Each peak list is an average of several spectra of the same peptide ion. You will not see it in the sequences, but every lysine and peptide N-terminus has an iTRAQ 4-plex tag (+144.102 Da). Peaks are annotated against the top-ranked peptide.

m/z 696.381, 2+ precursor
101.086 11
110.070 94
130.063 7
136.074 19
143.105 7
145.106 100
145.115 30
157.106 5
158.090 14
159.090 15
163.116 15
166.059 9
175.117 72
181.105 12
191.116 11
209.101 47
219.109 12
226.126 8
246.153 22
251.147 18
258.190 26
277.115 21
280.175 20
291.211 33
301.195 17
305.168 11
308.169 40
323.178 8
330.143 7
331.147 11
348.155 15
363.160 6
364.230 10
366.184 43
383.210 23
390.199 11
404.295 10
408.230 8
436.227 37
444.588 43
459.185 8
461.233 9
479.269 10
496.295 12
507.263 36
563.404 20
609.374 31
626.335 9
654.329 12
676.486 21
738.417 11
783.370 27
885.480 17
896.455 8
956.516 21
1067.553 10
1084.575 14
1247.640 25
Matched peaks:
cleaved tag	145.106
immonium H	110.070
y1	175.117
HA internal	209.101
y3-NH3	366.184
b1	308.169
b2	436.227
b3	507.263
y5	609.374
b5	783.370
y3	383.210
y2	246.153
FE internal	277.115
y8	956.516
a1	280.175
immonium Y	136.074
IH internal	251.147
y7	885.480
AFE internal	348.155
y9	1084.575
y1-NH3	158.090
y4	496.295
HA-CO internal	181.105
b4	654.329
AF internal	219.109
AF-CO internal	191.116
y6	738.417
FEL internal	390.199
y9-NH3	1067.553
a3	479.269
LIH internal	364.230
AFEL internal	461.233
a4	626.335
a2	408.230
b6	896.455
AFE-H2O internal	330.143
y1-H2O	157.106
Match: YQAFELIHAR
ID confidence: 99%
Modifications: only the fixed ones
Molecular formula: C62[13C]3H98N17[15N]O16
Cleavages seen: 9 of 9
Protein match: Chlorophyll a-b binding protein CP26, chloroplastic (LHCB5, Q9XF89)
Location: 110-119
Order not shown by the fragments: none

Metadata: The sample was obtained from Arabidopsis thaliana. Fragment ions were generated by HCD.